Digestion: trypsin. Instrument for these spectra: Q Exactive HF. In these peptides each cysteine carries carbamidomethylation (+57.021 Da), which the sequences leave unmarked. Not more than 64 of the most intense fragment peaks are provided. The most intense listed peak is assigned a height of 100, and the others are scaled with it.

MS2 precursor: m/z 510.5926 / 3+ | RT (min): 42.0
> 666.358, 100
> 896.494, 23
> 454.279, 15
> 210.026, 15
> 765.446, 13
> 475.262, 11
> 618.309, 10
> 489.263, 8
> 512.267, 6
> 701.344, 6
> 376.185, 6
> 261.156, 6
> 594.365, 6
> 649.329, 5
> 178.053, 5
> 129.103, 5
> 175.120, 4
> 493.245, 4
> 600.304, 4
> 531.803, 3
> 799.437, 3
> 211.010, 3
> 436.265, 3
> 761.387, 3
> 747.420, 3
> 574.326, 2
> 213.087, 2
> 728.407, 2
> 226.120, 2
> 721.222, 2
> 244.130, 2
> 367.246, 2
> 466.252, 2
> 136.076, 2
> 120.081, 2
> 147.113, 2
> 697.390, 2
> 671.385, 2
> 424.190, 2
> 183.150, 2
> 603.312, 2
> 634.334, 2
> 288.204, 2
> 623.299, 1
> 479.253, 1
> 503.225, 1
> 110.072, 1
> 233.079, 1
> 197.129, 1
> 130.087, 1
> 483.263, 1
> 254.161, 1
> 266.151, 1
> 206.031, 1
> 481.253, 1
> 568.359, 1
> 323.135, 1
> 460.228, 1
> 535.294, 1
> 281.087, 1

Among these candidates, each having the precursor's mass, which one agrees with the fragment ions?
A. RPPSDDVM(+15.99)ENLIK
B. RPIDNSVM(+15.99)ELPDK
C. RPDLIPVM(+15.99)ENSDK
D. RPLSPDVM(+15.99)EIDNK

Answer: D

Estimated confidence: 99%
What each peak is:
- y1-H2O+, 129.103
- y1-NH3+, 130.087
- y1+, 147.113
- b3-H2O++, 175.120
- internal-PD, 213.087
- y2-NH3+, 244.130
- b2+, 254.161
- y2+, 261.156
- b3+, 367.246
- y3+, 376.185
- b4-H2O+, 436.265
- b4+, 454.279
- y4+, 489.263
- y5-H2O+, 600.304
- y5+, 618.309
- b6-NH3+, 649.329
- b6+, 666.358
- y6-CH4SO+, 701.344
- b7-H2O+, 747.420